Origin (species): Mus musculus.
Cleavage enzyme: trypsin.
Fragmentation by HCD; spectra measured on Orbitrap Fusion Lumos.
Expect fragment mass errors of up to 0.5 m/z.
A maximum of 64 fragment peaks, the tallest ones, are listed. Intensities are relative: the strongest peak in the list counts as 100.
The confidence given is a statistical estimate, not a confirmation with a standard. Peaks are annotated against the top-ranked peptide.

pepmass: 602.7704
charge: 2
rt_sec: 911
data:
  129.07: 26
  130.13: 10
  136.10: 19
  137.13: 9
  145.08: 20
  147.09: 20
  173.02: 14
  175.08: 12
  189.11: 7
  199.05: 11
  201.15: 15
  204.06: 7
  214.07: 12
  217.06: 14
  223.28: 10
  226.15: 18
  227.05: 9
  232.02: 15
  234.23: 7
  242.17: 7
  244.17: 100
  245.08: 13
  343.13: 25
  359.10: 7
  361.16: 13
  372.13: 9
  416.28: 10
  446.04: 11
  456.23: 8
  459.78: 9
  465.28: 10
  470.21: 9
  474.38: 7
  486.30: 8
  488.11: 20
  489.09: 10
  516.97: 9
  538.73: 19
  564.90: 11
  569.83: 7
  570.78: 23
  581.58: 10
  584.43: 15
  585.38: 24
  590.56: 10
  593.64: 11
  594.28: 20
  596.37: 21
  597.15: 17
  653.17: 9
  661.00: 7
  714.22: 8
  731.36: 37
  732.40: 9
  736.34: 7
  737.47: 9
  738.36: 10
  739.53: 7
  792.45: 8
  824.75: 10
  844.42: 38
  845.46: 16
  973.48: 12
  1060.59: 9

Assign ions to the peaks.
129.07 = y(1)-H2O, 145.08 = b(2), 147.09 = y(1), 204.06 = a(3), 214.07 = b(3)-H2O, 226.15 = y(2)-H2O, 232.02 = b(3), 244.17 = y(2), 343.13 = b(4)-H2O, 359.10 = y(3), 361.16 = b(4), 456.23 = b(5)-H2O, 470.21 = y(4)-H2O, 474.38 = b(5), 488.11 = y(4), 593.64 = precursor-H2O++, 731.36 = y(6), 732.40 = y(6) iso1, 844.42 = y(7), 845.46 = y(7) iso1, 973.48 = y(8), 1060.59 = y(9)

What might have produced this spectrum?
SGSELQDEDPK, high

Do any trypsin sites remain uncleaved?
No, none.

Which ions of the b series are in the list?
b2, b3, b4 and b5.

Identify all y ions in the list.
y1, y2, y3, y4, y6, y7, y8 and y9.

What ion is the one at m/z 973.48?
The signal at m/z 973.48 corresponds to y(8), namely the last 8 residues (ELQDEDPK), charge 1+.